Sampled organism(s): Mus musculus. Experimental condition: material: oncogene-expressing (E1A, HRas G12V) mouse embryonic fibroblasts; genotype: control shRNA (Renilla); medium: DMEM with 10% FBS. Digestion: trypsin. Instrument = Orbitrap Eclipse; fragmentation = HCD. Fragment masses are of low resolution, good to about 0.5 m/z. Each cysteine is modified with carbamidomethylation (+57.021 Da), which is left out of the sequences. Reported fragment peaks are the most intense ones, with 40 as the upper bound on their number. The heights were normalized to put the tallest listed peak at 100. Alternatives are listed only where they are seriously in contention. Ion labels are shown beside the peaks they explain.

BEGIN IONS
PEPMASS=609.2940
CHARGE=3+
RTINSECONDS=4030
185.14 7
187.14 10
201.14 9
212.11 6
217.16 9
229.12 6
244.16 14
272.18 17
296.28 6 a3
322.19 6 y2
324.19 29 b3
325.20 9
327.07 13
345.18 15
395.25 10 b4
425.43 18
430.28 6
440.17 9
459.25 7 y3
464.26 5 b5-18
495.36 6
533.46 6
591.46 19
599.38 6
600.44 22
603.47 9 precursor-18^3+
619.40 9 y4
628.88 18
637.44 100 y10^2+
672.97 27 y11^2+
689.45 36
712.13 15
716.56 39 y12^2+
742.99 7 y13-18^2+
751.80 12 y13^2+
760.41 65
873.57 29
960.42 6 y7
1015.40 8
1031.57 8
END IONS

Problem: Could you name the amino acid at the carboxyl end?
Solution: Arginine (R).

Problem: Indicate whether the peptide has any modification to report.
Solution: Yes, namely cyclisation to pyroglutamate on the N-terminus.

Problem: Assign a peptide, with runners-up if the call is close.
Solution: [Gln->pyro-Glu]-QVLASAPTDNNLCHFR
How sure: very strong, 99%

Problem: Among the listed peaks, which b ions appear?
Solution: b3 and b4.

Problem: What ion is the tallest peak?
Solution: The peak at m/z 637.44 comes from y10^2+, that is, the last 10 residues (PTDNNLCHFR), charge 2+.

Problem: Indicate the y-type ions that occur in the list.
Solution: y2, y3, y4, y7, y10, y11, y12 and y13.